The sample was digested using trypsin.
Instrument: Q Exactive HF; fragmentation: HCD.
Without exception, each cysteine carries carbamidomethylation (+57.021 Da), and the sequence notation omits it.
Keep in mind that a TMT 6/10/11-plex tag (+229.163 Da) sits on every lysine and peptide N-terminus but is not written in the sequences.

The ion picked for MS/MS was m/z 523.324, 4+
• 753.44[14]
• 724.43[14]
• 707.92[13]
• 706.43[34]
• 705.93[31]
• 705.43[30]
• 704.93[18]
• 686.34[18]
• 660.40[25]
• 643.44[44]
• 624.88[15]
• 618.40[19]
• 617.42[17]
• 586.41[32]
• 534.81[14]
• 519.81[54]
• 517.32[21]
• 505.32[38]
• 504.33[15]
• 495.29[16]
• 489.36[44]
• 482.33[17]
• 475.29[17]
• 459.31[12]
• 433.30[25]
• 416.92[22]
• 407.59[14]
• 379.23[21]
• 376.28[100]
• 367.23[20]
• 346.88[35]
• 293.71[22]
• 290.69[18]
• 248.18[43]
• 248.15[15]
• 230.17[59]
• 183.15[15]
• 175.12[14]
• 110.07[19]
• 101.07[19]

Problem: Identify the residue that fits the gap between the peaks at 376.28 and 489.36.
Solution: The observed gap, 113.08, agrees with the residue mass of leucine or isoleucine (L/I), 113.08.

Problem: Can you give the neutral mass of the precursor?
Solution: A neutral mass of 2089.267 Da follows from (m/z − 1.00728) × 4.

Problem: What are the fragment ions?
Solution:
  376.28 y1 +K
  489.36 y2 +L
  586.41 y3 +P
  293.71 y3++
  643.44 y4 +G
  519.81 b5++
  346.88 b5+++
  379.23 b6+++ +P
  624.88 b7++ +L
  416.92 b7+++
  660.40 b8++ +A
  724.43 b9++ +Q
  101.07 imm(Q)
  110.07 imm(H)
  230.17 intact tag

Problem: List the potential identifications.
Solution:
1. AHENKPLAQGPLK (98%)

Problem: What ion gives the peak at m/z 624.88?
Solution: Identity of m/z 624.88: b7++ - the first 7 residues (AHENKPL), charge 2+.

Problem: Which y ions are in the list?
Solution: y1, y2, y3 and y4.

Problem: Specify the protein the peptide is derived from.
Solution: 5'-nucleotidase, cytosolic IA (Nt5c1a, A0A8I5ZYY7), residues 328 to 340.

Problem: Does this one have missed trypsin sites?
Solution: Zero.